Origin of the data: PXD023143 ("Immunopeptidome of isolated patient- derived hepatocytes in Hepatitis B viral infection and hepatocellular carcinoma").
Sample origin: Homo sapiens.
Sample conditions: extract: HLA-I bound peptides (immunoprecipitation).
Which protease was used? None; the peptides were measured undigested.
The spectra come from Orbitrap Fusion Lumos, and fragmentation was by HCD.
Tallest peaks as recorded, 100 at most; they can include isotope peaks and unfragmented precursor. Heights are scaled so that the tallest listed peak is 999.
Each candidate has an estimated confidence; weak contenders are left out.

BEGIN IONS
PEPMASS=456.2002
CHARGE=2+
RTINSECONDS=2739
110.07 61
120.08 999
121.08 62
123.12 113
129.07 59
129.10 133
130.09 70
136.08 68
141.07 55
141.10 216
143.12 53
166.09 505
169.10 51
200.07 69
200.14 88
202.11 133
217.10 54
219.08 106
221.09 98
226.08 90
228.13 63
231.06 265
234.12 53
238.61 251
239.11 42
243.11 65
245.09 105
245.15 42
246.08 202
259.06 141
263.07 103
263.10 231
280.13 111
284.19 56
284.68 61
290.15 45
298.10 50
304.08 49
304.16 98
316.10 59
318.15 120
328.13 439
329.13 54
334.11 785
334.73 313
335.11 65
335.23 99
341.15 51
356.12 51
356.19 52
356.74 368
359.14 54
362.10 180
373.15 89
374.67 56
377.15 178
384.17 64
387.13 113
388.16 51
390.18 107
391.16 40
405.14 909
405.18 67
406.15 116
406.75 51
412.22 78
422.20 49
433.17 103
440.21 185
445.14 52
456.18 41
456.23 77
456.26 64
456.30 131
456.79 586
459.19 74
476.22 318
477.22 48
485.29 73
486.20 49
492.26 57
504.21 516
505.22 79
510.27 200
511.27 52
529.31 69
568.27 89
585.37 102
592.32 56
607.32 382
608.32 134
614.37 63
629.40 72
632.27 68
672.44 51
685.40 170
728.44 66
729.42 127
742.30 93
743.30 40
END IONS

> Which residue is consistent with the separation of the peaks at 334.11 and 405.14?
For a gap of 71.03, the match is alanine (A), with residue mass 71.04.

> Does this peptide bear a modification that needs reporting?
Yes, this peptide has oxidation on M3.

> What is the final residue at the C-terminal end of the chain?
F, that is, phenylalanine.

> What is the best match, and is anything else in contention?
1. ADM(+15.99)AVQNF, 99%

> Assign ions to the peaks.
166.09  y1 +F
280.13  y2 +N
334.11  b3 +ADM(+15.99)
405.14  b4 +A
504.21  b5 +V
632.27  b6 +Q
263.10  y2-NH3
390.18  y3-H2O
391.16  y3-NH3
316.10  b3-H2O
341.15  b4-CH4SO
387.13  b4-H2O
440.21  b5-CH4SO
486.20  b5-H2O
568.27  b6-CH4SO
377.15  a4
476.22  a5
318.15  int. M(+15.99)AV
433.17  int. DM(+15.99)AV
120.08  imm(F)
121.08  imm(F) 13C
335.11  b3 13C
406.15  b4 13C
477.22  a5 13C
505.22  b5 13C

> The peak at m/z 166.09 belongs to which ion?
At m/z 166.09: y1, corresponding to the last residue (F), charge 1+.